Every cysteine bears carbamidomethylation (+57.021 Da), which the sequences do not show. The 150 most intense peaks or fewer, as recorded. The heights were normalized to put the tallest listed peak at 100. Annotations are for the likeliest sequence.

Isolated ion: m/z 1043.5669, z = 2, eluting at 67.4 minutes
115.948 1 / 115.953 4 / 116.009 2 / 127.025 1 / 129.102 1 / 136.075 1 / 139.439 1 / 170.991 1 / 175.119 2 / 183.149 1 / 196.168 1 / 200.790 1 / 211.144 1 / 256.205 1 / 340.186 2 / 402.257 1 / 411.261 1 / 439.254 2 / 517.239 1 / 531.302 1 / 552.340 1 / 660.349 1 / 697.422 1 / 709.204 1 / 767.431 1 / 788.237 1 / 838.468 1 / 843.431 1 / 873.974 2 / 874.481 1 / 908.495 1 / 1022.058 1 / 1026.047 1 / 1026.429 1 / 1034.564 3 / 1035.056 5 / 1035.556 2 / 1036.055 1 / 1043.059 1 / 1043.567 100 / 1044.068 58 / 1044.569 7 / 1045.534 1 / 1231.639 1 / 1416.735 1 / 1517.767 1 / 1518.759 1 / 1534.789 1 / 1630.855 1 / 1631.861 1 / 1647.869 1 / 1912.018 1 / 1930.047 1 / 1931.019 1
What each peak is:
175.12,y1
402.26,y3
531.30,y4
660.35,y5
1534.79,y13
1647.87,y14
873.97,y15^2
211.14,b2
340.19,b3
439.25,b4
552.34,b5
767.43,b7
838.47,b8
1912.02,b17
843.43,y7-NH3
1231.64,y10-NH3
1416.74,y12-NH3
1517.77,y13-NH3
1630.86,y14-NH3
183.15,a2
411.26,a4
1034.56,parent-H2O^2
1035.06,parent-NH3^2
1043.57,parent^2
874.48,y15^2 13C
1035.56,parent-NH3^2 13C
1036.06,parent-NH3^2 13C2
1044.07,parent^2 13C
1044.57,parent^2 13C2
1518.76,y13-NH3 13C
1631.86,y14-NH3 13C
Proposed peptide: PLEVITNAFQISLEEARR [50%]; PLEVLTNAFQISLEEARR [50%]
Mass alone cannot separate the I and L versions.

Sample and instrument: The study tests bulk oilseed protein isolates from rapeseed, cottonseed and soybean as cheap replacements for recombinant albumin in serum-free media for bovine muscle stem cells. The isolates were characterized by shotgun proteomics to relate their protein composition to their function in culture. The sample: organism: Brassica napus; material: rapeseed protein isolate; extract: alkaline extraction, acid precipitation, soluble at pH 7.2, ultrafiltration 3 kDa. Proteins were proteolysed with trypsin. These are HCD spectra acquired on Orbitrap Exploris 480.